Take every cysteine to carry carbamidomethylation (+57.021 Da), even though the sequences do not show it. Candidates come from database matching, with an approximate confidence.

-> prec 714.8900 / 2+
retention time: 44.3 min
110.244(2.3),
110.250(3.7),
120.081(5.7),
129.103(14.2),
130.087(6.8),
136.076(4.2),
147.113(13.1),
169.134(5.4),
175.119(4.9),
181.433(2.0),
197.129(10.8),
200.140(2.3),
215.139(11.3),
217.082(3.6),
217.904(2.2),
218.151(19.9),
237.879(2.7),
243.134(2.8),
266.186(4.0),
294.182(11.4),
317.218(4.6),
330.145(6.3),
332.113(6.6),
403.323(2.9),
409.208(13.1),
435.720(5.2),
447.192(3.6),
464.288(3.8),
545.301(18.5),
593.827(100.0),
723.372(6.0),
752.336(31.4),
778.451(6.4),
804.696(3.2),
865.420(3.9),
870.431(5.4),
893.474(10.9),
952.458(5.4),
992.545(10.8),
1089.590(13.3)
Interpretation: ELPPVDNSIFVAK - 99%
PTMs: none
Monoisotopic mass: 1427.7660 Da
Mass error: -0.4 ppm
Protein: C4b-binding protein beta chain (C4BPB, P20851)
Position in protein: 25-37
Taxon: Homo sapiens
Measured neutral mass: 1427.765 Da
Stretches of unproven order: E1-L2, N7-I9
Fragment matches: 120.081 (F immonium), 129.103 (y(1)-H2O+), 130.087 (y(1)-NH3+), 147.113 (y(1)+), 169.134 (internal PV-CO), 197.129 (internal PV), 200.140 (y(2)-H2O+), 215.139 (a(2)+), 218.151 (y(2)+), 243.134 (b(2)+), 294.182 (internal PPV), 317.218 (y(3)+), 409.208 (internal PPVD), 464.288 (y(4)+), 545.301 (y(10)++), 593.827 (y(11)++), 778.451 (y(7)+), 893.474 (y(8)+), 992.545 (y(9)+), 1089.590 (y(10)+)

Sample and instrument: Biological source: Homo sapiens. The experiment used HCD for fragmentation.